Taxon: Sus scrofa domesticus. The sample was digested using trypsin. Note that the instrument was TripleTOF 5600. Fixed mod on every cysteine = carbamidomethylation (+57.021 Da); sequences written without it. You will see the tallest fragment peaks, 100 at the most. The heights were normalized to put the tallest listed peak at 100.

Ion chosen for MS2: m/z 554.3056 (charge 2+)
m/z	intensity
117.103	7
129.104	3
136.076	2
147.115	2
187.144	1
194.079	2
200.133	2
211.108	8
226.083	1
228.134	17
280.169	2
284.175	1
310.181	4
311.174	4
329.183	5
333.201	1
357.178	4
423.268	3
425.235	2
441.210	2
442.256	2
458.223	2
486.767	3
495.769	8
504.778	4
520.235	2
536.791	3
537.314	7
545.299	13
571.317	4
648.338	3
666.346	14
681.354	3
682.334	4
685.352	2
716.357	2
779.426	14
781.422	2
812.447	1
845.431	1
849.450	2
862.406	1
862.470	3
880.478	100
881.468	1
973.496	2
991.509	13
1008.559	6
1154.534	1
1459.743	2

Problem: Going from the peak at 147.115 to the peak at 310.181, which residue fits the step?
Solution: Gap 163.066: tyrosine (Y), residue mass 163.063.

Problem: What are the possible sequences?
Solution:
- VQTIENLYK, probability 99%

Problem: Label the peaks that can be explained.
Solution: 129.104 [y1-H2O]; 136.076 [Imm-Y]; 147.115 [y1]; 211.108 [b2-NH3]; 228.134 [b2]; 310.181 [y2]; 311.174 [b3-H2O]; 329.183 [b3]; 357.178 [internal IEN]; 423.268 [y3]; 425.235 [b4-NH3]; 458.223 [internal TIEN]; 495.769 [y8-H2O^2]; 504.778 [y8^2]; 545.299 [parent-H2O^2]; 571.317 [b5]; 648.338 [y5-H2O]; 666.346 [y5]; 685.352 [b6]; 779.426 [y6]; 781.422 [b7-NH3]; 862.470 [y7-H2O]; 880.478 [y7]; 991.509 [y8-NH3]